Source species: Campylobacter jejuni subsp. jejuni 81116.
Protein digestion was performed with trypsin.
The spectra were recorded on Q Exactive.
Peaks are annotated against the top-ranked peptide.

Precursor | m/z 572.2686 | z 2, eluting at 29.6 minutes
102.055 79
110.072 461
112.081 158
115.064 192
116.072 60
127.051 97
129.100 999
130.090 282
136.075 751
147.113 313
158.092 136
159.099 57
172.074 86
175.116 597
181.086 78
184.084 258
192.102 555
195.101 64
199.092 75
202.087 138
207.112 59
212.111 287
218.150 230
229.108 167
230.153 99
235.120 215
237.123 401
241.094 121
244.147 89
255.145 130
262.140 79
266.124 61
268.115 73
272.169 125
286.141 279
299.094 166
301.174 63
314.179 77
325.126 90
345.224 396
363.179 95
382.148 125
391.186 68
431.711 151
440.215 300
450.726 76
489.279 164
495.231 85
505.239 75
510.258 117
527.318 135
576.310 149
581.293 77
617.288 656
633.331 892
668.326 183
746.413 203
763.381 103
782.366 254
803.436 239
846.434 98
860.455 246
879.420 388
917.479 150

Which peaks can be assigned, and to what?
147.113 y(1), 218.150 y(2), 510.258 y(4), 581.293 y(5), 668.326 y(6), 782.366 y(7), 879.420 y(8), 440.215 y(8)^2, 237.123 a(2), 102.055 imm. E, 136.075 imm. Y

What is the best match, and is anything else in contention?
YTPNSAYEAK
Certainty: firm
Lower-ranked matches: none found

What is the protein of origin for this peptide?
MmgE/PrpD family protein (FBF98_08115, A0A5Z1QG00), residues 318 to 327 (other genes whose proteins hold it: 22).

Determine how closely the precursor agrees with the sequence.
-1.5 ppm, based on a calculated m/z of 572.2695.